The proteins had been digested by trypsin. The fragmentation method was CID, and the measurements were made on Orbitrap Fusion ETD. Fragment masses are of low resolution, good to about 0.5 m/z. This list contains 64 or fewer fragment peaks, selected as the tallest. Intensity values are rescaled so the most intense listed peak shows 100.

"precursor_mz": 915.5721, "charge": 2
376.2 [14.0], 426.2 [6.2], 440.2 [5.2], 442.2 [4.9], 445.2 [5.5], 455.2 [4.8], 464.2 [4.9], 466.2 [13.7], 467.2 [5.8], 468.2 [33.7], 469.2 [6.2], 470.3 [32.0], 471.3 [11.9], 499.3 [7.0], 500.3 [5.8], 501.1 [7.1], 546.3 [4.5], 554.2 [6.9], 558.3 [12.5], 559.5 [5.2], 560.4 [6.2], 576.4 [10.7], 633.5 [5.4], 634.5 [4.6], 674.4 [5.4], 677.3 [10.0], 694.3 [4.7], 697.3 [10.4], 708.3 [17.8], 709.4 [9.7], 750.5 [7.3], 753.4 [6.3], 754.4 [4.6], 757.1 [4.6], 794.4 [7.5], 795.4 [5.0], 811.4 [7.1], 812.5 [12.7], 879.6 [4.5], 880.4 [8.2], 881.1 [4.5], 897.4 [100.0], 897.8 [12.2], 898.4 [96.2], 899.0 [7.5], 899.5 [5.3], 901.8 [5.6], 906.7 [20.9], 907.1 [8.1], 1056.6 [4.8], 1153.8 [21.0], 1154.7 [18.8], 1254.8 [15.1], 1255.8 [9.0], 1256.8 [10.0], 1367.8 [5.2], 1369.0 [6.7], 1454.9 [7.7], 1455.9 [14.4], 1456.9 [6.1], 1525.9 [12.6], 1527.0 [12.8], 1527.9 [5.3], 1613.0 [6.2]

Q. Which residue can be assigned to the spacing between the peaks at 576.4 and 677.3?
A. The spacing of 100.9 matches threonine (T), whose residue mass is 101.0.

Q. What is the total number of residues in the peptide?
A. 15 residues.

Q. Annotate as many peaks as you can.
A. [(1056.6, "y10"), (1153.8, "y11 +P"), (1254.8, "y12 +T"), (1367.8, "y13 +I"), (1454.9, "y14 +S"), (376.2, "b1 +(itraq8)-A"), (576.4, "b3 +SI"), (677.3, "b4 +T"), (445.2, "b2-H2O"), (558.3, "b3-H2O"), (906.7, "p-H2O 2+"), (1154.7, "y11 iso1"), (1255.8, "y12 iso1")]

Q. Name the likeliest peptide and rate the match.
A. (itraq8)-ASITPGTILIILTGR
Est. probability: 0.99

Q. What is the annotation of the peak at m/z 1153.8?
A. The annotation at m/z 1153.8 is y11, which stands for the last 11 residues (PGTILIILTGR), charge 1+.

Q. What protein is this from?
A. Large ribosomal subunit protein eL6 (RPL6, Q02878), residues 142 to 156.

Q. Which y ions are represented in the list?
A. y10, y11, y12, y13 and y14.

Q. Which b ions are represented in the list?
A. b1, b3 and b4.